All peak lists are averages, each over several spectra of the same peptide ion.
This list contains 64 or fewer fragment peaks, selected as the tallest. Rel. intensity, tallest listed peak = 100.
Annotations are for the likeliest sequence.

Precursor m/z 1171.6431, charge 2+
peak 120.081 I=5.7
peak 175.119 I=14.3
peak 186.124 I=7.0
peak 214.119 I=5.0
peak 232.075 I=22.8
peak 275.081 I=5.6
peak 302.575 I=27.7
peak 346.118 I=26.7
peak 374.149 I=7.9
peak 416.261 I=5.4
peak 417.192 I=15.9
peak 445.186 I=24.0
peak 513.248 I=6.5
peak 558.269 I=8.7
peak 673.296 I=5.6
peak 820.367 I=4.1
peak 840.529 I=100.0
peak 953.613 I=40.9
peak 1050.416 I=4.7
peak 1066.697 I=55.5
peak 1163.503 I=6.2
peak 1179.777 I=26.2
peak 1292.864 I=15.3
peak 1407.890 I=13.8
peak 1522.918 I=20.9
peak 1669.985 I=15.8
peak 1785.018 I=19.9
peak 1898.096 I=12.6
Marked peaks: 175.119: y1, 416.261: y3, 840.529: y7, 953.613: y8, 1066.697: y9, 1179.777: y10, 1292.864: y11, 1407.890: y12, 1522.918: y13, 1669.985: y14, 1785.018: y15, 1898.096: y16, 232.075: b2, 346.118: b3, 445.186: b4, 558.269: b5, 673.296: b6, 820.367: b7, 1050.416: b9, 1163.503: b10, 417.192: a4, 186.124: int(NV-CO), 214.119: int(NV), 275.081: int(C[+57.0215]N), 374.149: int(C[+57.0215]NV), 120.081: F immonium
Interpretation: AC[+57.0215]NVLDFDDLILLPTLLLQR
Confidence: confident
Modifications: carbamidomethylation on C2
Chemical formula: C106H176N26O31S
Explained intensity: 93%
Bond coverage: 14 of 19
Taxon: Escherichia coli
Residues whose order the peaks leave open: A1-C2, P14-L17, L18-Q19

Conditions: The sample derives from Escherichia coli. Fragmentation was done with HCD.